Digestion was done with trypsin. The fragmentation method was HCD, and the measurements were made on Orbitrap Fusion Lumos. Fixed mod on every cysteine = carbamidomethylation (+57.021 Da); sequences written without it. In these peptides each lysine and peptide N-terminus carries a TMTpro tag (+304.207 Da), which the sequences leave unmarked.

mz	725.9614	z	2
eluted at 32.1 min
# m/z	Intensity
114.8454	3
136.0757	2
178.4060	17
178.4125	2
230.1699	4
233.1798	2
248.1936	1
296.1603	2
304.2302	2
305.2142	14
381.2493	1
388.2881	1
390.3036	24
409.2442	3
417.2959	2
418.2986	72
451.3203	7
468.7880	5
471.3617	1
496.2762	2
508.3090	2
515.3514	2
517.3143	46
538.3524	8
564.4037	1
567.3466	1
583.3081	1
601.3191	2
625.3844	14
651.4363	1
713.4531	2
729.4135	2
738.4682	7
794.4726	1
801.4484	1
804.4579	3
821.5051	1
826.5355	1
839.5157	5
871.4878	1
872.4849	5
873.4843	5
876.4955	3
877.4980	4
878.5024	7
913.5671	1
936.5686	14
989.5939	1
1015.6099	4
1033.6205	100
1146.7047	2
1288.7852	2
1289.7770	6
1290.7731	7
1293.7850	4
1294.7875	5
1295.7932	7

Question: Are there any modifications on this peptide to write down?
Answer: Nope.

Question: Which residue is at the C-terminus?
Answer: Lysine, i.e. K.

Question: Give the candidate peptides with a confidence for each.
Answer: LPPTLSSK, confident

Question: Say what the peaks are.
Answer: {"y7": 1033.6205, "b1": 418.2986, "y7(2+)": 517.3143, "a1": 390.3036, "y6": 936.5686, "intact tag": 305.2142, "y3": 625.3844, "y2": 538.3524, "y1": 451.3203, "y4": 738.4682, "y5": 839.5157, "y6(2+)": 468.7880, "y7-H2O": 1015.6099, "int(PPTL)": 409.2442, "b2": 515.3514, "int(PPTLS)": 496.2762, "int(PPT)": 296.1603, "b4": 713.4531, "y7-H2O(2+)": 508.3090, "y5-H2O": 821.5051, "b6": 913.5671, "b5": 826.5355, "int(PPTLSS)": 583.3081}

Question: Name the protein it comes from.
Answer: Kanadaptin (SLC4A1AP, Q9BWU0), residues 704 to 711.

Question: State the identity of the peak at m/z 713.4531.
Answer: Peak m/z 713.4531 -> b4: the first 4 residues (LPPT), charge 1+.

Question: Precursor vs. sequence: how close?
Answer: Referenced to the computed m/z of 725.9599, the error is +2.1 ppm.